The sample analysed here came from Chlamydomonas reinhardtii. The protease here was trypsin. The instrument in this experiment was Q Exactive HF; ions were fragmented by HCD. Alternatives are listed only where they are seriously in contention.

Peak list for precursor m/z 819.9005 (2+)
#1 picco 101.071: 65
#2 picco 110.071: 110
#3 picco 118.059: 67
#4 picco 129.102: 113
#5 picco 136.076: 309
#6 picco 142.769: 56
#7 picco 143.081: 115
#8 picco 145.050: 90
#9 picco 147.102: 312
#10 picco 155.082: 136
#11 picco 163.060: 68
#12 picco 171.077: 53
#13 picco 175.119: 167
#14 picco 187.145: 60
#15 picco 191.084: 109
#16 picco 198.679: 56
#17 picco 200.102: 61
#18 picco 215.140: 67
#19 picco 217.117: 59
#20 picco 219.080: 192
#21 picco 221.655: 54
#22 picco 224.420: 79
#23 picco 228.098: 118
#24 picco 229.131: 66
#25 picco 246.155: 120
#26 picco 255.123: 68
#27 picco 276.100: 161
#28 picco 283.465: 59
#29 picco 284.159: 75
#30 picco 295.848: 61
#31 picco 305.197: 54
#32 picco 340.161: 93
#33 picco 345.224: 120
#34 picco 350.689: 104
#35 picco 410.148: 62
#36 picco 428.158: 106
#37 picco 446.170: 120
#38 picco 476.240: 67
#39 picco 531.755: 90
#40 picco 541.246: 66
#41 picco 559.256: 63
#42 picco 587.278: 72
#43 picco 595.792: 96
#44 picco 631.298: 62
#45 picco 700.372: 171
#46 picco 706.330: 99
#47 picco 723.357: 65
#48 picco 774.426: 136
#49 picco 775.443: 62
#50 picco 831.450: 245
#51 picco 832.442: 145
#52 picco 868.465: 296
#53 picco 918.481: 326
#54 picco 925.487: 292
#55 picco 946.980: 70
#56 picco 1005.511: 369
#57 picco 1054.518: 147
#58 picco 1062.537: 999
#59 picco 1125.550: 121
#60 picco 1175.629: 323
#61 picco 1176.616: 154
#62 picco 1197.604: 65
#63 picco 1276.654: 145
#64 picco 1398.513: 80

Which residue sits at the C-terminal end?
It is arginine (R).

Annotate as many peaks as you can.
175.119 (y_1), 246.155 (y_2), 345.224 (y_3), 774.426 (y_8), 831.450 (y_9), 918.481 (y_10), 1005.511 (y_11), 1062.537 (y_12), 1175.629 (y_13), 1276.654 (y_14), 219.080 (b_2), 276.100 (b_3), 229.131 (y_2-NH3), 700.372 (y_7-NH3), 446.170 (b_5-H2O), 559.256 (b_6-H2O), 191.084 (a_2), 187.145 (int TL-CO), 215.140 (int TL)

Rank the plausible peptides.
SMGSTLGSSGGGAMLVAR
ID confidence: 0.99